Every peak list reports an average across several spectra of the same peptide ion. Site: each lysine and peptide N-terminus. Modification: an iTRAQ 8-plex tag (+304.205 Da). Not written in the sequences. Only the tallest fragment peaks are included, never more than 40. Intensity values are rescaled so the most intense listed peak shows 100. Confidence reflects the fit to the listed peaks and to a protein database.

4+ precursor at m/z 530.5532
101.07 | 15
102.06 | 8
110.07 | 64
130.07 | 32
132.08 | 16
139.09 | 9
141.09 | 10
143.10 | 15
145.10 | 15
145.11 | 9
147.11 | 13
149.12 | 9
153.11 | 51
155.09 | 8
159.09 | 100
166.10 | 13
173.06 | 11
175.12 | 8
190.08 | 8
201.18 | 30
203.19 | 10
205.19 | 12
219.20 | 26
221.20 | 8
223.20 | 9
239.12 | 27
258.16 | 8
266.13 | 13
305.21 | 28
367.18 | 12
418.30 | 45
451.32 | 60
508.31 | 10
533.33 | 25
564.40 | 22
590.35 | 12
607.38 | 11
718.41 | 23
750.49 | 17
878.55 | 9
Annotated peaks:
* 451.32 = y1 +K
* 564.40 = y2 +L
* 750.49 = y3 +W
* 878.55 = y4 +Q
* 508.31 = y5^2 +H
* 418.30 = b1 +I
* 533.33 = b2 +D
* 590.35 = b3 +G
* 718.41 = b4 +Q
* 173.06 = DG internal
* 239.12 = TH internal
* 266.13 = HQ internal
* 367.18 = THQ internal
* 101.07 = imm Q
* 110.07 = imm H
* 159.09 = imm W
* 305.21 = whole tag
Peptide matches:
  IDGQWVTHQWLK - confident, 99%
Calculated monoisotopic mass: 2118.1836 Da | Explained intensity: 59% | Bond coverage: 9 of 11 | Source protein: 2,3,4,5-tetrahydropyridine-2,6-dicarboxylate N-succinyltransferase (dapD, P0A9D8) | Location: 49-60 | Protein's organism: Escherichia coli | Residues the ladder does not order: W5-T7

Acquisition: Taxonomy: Escherichia coli. The peptide ions were fragmented by HCD.